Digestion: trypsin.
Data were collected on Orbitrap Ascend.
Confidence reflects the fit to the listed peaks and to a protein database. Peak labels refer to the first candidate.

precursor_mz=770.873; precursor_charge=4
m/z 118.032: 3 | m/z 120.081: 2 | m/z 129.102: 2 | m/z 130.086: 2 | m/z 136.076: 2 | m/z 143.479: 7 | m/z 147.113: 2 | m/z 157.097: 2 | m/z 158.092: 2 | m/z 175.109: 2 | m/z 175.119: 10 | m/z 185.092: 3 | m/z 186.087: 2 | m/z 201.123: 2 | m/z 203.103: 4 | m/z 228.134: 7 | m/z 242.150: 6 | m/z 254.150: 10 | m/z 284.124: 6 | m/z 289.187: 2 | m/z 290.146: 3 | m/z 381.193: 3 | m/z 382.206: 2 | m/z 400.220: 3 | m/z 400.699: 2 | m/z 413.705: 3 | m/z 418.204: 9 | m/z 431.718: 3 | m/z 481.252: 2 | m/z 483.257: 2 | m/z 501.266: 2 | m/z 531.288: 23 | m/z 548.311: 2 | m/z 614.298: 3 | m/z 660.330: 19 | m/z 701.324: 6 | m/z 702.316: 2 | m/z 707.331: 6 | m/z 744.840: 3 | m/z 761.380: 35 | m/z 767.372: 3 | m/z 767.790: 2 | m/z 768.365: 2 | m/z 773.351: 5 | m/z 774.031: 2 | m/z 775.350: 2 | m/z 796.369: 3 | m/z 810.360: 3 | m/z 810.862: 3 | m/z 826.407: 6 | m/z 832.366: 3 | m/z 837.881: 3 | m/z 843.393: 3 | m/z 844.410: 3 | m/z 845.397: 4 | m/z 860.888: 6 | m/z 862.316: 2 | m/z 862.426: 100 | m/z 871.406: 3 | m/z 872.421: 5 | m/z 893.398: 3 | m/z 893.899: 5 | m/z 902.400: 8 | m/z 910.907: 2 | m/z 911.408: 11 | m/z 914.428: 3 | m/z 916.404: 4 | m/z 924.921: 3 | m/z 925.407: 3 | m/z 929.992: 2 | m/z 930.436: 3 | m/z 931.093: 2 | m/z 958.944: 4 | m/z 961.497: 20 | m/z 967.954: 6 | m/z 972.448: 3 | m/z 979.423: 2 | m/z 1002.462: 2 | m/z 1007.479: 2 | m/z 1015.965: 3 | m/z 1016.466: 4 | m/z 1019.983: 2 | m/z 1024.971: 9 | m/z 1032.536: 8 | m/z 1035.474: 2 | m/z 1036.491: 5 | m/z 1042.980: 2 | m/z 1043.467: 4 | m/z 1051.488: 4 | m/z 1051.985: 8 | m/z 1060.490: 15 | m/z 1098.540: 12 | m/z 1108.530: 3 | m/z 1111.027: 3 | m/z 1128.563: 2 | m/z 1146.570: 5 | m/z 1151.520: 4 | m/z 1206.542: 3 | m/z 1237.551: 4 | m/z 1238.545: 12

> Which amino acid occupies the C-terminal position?
Arginine (R).

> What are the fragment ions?
175.119 -> y1; 290.146 -> y2; 418.204 -> y3; 531.288 -> y4; 660.330 -> y5; 761.380 -> y6; 381.193 -> y6^2+; 862.426 -> y7; 431.718 -> y7^2+; 961.497 -> y8; 481.252 -> y8^2+; 1032.536 -> y9; 1146.570 -> y10; 400.220 -> b4; 501.266 -> b5; 979.423 -> b9; 1206.542 -> b11; 796.369 -> b14^2+; 911.408 -> b16^2+; 967.954 -> b17^2+; 1024.971 -> b18^2+; 1060.490 -> b19^2+; 158.092 -> y1-17; 844.410 -> y7-18; 845.397 -> y7-17; 1128.563 -> y10-18; 254.150 -> b3-18; 382.206 -> b4-18; 483.257 -> b5-18; 614.298 -> b6-18; 832.366 -> b8-18; 837.881 -> b15-18^2+; 902.400 -> b16-18^2+; 958.944 -> b17-18^2+; 1015.965 -> b18-18^2+; 1016.466 -> b18-17^2+; 1051.488 -> b19-18^2+; 1051.985 -> b19-17^2+; 175.109 -> int(TT-28); 185.092 -> int(TT-18); 186.087 -> int(NA); 201.123 -> int(VT); 203.103 -> int(TT); 228.134 -> int(NI); 242.150 -> int(LQ)

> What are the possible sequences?
GTLQTMM(ox)AENIRDNTELNAVTTELQDR
ID confidence: 0.85
Other contenders: GTLQTM(ox)MAENIRDNTELNAVTTELQDR, probability 0.10
Too few site-determining ions to place the modification firmly.

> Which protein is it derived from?
Chromosome condensation protein dpy-27 (dpy-27, P48996), residues 534 to 560.